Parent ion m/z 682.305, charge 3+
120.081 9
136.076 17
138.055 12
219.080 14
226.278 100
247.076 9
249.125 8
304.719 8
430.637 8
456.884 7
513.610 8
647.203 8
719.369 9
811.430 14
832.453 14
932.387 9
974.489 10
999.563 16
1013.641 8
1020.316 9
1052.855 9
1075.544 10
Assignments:
ion	m/z
imm(F)	120.081
imm(Y)	136.076
y7	811.430
y8	974.489
y9	1075.544
Candidate: ADVEM(ox)TC(cam)FTYDGIEHIK
ID confidence: 60%
Next best: -

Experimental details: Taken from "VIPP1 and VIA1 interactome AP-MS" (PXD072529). Species listed for the study: Synechocystis sp. PCC 6803 and Chlamydomonas reinhardtii. Sample details: extract: co-immunoprecipitation eluate, in-gel trypsin digest. The peptides come from proteins digested with trypsin. The data were collected using HCD fragmentation.